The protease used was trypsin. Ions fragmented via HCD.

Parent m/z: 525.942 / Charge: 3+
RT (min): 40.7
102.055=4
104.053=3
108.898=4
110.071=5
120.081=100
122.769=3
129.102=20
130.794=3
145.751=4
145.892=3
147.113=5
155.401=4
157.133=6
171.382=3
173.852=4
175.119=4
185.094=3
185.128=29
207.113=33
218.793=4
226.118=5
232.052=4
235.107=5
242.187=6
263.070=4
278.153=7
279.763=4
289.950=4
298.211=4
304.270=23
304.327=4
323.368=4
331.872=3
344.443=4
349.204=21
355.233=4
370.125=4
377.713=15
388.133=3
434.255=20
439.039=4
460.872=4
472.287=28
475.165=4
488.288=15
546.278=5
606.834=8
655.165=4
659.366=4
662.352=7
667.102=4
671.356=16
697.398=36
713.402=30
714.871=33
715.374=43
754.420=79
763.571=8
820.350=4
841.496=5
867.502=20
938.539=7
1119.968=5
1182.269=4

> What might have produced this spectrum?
{"FSEEELKPQPIMK": 0.85, "FSEEELKPQPMIK": 0.15}

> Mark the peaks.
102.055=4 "Imm-E"
104.053=3 "Imm-M"
108.898=4 "n/a"
110.071=5 "n/a"
120.081=100 "Imm-F"
122.769=3 "n/a"
129.102=20 "y1-H2O+"
130.794=3 "n/a"
145.751=4 "n/a"
145.892=3 "n/a"
147.113=5 "y1+"
155.401=4 "n/a"
157.133=6 "n/a"
171.382=3 "n/a"
173.852=4 "n/a"
175.119=4 "n/a"
185.094=3 "n/a"
185.128=29 "n/a"
207.113=33 "a2+"
218.793=4 "n/a"
226.118=5 "n/a"
232.052=4 "n/a"
235.107=5 "b2+"
242.187=6 "n/a"
263.070=4 "n/a"
278.153=7 "y2+"
279.763=4 "n/a"
289.950=4 "n/a"
298.211=4 "n/a"
304.270=23 "n/a"
304.327=4 "n/a"
323.368=4 "n/a"
331.872=3 "n/a"
344.443=4 "n/a"
349.204=21 "n/a"
355.233=4 "n/a"
370.125=4 "EEE-H2O internal"
377.713=15 "n/a"
388.133=3 "EEE internal"
434.255=20 "n/a"
439.039=4 "n/a"
460.872=4 "n/a"
472.287=28 "n/a"
475.165=4 "SEEE internal"
488.288=15 "y4+"
546.278=5 "n/a"
606.834=8 "y10++"
655.165=4 "n/a"
659.366=4 "n/a"
662.352=7 "y11-H2O++"
667.102=4 "n/a"
671.356=16 "y11++"
697.398=36 "n/a"
713.402=30 "y6+"
714.871=33 "y12++"
715.374=43 "y12++ isotope"
754.420=79 "n/a"
763.571=8 "n/a"
820.350=4 "n/a"
841.496=5 "y7+"
867.502=20 "n/a"
938.539=7 "n/a"
1119.968=5 "n/a"
1182.269=4 "n/a"